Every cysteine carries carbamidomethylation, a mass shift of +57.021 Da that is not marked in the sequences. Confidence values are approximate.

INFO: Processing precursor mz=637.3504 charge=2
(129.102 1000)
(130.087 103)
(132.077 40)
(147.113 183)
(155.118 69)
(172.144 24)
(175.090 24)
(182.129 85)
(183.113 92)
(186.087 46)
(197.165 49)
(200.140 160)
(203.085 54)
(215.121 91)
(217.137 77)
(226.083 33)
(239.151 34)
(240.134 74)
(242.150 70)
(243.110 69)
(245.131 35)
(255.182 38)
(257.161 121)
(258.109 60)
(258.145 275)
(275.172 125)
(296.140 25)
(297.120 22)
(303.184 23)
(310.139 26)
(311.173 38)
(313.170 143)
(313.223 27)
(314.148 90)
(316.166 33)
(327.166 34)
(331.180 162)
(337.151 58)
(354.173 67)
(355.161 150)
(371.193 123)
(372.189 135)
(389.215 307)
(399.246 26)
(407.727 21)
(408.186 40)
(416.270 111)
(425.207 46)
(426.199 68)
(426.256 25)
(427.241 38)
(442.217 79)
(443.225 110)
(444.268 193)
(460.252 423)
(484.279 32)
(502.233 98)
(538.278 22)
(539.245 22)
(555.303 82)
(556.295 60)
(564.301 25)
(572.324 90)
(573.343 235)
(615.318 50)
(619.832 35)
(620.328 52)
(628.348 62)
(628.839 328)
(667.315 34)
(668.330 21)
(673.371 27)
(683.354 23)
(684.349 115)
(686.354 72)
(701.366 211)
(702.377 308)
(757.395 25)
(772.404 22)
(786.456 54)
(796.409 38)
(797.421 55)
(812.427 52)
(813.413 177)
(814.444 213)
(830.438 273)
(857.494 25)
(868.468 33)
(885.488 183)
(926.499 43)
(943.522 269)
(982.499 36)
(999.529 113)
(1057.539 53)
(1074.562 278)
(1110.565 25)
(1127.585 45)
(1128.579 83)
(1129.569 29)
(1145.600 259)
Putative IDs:
1. KAMLQEIANQK: 0.99
Modified residues: none
Elemental formula: C54H96N16O17S
Theoretical neutral mass: 1272.6860 Da
Precursor error: +0.2 ppm
Explained intensity: 80%
Neutral mass: 1272.686 Da
Order not shown by the fragments: none
Explained peaks:
mz,ion
129.102,y1-H2O
460.252,y4
628.839,p-NH3++
702.377,y6
389.215,y3
1074.562,y9
258.145,y2-NH3
830.438,y7
943.522,y8
1145.600,y10
814.444,b7
701.366,b6
444.268,b4
147.113,y1
885.488,b8
813.413,y7-NH3
331.180,b3
200.140,b2
313.170,b3-H2O
372.189,y3-NH3
275.172,y2
371.193,LQE internal
257.161,y2-H2O
999.529,b9
416.270,a4
443.225,y4-NH3
130.087,y1-NH3
502.233,MLQE internal
183.113,b2-NH3
572.324,b5
314.148,ANQ internal
182.129,b2-H2O
1128.579,y10-NH3
217.137,ML-CO internal
242.150,LQ internal
243.110,NQ internal
628.348,p-H2O++
258.109,QE internal
797.421,b7-NH3
203.085,AM internal
786.456,a7
1057.539,y9-NH3
812.427,y7-H2O
186.087,AN internal
1127.585,b10
926.499,y8-NH3
427.241,b4-NH3
982.499,b9-NH3
245.131,ML internal
316.166,AML internal
868.468,b8-NH3
484.279,LQEI internal
673.371,a6
564.301,b10++
1110.565,b10-NH3
426.256,b4-H2O
857.494,a8
172.144,a2
175.090,AM-CO internal
303.184,a3
683.354,b6-H2O
407.727,b7++

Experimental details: Experimental condition: run type: standard. For these spectra the fragmentation method was HCD. The sample consists of synthetic peptides.